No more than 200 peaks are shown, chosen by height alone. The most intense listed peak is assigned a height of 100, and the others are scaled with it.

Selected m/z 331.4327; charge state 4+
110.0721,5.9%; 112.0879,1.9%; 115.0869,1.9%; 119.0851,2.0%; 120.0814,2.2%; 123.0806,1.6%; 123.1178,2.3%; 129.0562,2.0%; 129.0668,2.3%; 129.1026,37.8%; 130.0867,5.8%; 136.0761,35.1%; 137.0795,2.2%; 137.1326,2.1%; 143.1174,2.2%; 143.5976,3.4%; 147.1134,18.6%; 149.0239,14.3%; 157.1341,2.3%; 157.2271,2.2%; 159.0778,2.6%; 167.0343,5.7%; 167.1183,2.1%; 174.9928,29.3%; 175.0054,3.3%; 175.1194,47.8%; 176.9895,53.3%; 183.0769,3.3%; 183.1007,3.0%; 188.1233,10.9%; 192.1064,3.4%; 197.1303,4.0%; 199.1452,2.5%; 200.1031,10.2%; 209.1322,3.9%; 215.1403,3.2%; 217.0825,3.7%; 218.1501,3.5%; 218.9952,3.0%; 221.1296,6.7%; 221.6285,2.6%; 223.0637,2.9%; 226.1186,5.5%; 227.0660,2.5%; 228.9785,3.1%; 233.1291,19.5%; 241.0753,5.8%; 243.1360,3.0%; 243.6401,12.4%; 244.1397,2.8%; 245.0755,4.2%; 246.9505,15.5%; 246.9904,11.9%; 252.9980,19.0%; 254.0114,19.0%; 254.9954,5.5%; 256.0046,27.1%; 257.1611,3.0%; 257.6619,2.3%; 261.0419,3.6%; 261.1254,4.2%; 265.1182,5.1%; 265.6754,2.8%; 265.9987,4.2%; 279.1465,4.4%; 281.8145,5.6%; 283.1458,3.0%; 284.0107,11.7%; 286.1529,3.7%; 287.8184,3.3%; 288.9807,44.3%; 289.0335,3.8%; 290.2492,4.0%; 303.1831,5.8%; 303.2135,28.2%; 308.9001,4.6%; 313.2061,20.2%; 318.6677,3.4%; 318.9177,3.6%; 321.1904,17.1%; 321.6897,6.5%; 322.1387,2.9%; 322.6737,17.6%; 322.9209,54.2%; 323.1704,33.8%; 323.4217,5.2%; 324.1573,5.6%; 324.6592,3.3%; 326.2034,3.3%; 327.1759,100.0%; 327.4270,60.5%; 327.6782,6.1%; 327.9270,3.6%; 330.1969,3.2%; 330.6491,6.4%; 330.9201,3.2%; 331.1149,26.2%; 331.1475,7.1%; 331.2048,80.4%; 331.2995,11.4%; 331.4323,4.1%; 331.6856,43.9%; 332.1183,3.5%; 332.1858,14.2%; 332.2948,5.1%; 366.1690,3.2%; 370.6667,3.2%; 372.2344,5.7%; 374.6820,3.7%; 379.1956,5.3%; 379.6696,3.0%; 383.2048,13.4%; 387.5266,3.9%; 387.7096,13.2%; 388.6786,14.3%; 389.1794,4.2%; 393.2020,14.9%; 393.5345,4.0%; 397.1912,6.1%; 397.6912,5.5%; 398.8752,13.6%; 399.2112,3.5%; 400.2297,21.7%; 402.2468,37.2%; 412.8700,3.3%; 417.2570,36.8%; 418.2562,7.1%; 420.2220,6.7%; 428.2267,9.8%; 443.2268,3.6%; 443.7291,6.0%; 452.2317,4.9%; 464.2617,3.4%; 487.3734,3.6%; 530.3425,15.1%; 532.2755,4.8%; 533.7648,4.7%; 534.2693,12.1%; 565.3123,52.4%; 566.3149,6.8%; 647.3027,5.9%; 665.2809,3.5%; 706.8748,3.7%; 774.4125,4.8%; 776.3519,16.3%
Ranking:
1. KKYEDEINKR	99%
Modifications: none
Molecular formula: C57H95N17O19
Calculated mass: 1321.6990 Da
Backbone bonds with an ion: 8 of 9
Observed mass: 1321.702 Da
Residues the ladder does not order: D5-E6
Peak annotations:
precursor-NH3(4+): 327.1759
precursor-NH3(4+)+i: 327.4270
y1: 175.1194
b2(2+): 129.1026
b3-H2O: 402.2468
y3: 417.2570
immonium Y: 136.0761
y2: 303.2135
y3-NH3: 400.2297
y5-H2O(2+): 321.1904
b6-NH3: 776.3519
y4: 530.3425
b6-NH3(2+): 388.6786
y9(3+): 398.8752
y6(2+): 387.7096
y3+i: 418.2562
y5-H2O(2+)+i: 321.6897
precursor-NH3(4+)+2i: 327.6782
b6(2+): 397.1912
b5-NH3: 647.3027
b5-NH3(2+): 324.1573
b6(2+)+i: 397.6912
y6-NH3(2+): 379.1956
y7(2+): 452.2317
b4-NH3: 532.2755
y6: 774.4125
y8(2+): 533.7648
b6-NH3(2+)+i: 389.1794
precursor(4+): 331.4323
y3(2+): 209.1322
precursor-NH3(4+)+3i: 327.9270
y7-H2O(2+): 443.2268
y9(3+)+i: 399.2112
y2-NH3(2+): 143.5976
b5-NH3(2+)+i: 324.6592
y4-NH3(2+): 257.1611
y4(2+): 265.6754
immonium Y+i: 137.0795
immonium R-NH3: 112.0879

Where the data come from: Taxonomy: Homo sapiens. For digestion, trypsin was used. Fragmentation technique: HCD.